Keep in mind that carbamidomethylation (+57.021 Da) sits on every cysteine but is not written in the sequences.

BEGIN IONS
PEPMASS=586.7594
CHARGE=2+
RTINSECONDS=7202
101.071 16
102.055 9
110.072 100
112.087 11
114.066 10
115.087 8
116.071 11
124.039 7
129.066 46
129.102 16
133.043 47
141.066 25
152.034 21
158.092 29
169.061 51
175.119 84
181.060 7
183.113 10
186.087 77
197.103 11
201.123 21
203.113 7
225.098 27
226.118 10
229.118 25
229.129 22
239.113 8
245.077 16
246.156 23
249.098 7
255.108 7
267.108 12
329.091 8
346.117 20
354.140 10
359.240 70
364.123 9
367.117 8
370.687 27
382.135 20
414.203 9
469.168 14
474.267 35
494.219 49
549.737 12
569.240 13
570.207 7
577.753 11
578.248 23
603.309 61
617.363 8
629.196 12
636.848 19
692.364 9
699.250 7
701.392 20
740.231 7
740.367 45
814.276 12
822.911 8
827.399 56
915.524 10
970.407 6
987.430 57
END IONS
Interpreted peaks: {"y1 +R": 175.119, "y2 +A": 246.156, "y3 +I": 359.240, "y4 +D": 474.267, "y5 +E": 603.309, "y6 +H": 740.367, "y6++": 370.687, "y7 +S": 827.399, "y7++": 414.203, "y8 +C": 987.430, "y8++": 494.219, "b2 +GQ": 186.087, "b3 +C": 346.117, "b5 +SH": 570.207, "b6 +E": 699.250, "b7 +D": 814.276, "y2-NH3": 229.129, "y8-NH3": 970.407, "y9-NH3++": 549.737, "b2-NH3": 169.061, "b3-NH3": 329.091, "a2": 158.092, "precursor-H2O++": 577.753, "precursor-NH3++": 578.248, "internal SH-CO": 197.103, "internal DI-CO": 201.123, "internal SH": 225.098, "internal DI": 229.118, "internal HE-CO": 239.113, "internal ED": 245.077, "internal HE-H2O": 249.098, "internal HE": 267.108, "internal SHE": 354.140, "internal HED-H2O": 364.123, "internal HED": 382.135, "internal SHED": 469.168, "immonium Q": 101.071, "immonium E": 102.055, "immonium H": 110.072, "immonium R-NH3": 112.087, "immonium C(cam)": 133.043}
Peptide: GQCSHEDIAR
Confidence: 0.99
Competing matches: -
PTMs: only the fixed ones
Elemental formula: C45H73N17O18S
Theoretical neutral mass: 1171.5040 Da
Protein: Fructose-bisphosphate aldolase (bma-aldo-1, A0A0H5S7G0)
Protein's organism: Brugia malayi
Precursor neutral mass: 1171.504 Da
Order not fixed by the main ion series: G1-Q2

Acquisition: organism=Brugia malayi. The sample: material: whole worms; time: adult male; treatment: PNGase F deglycosylation in 18O water; extract: total tryptic peptides (no enrichment). Digestion of the proteins employed trypsin. Analysis was carried out on Q Exactive.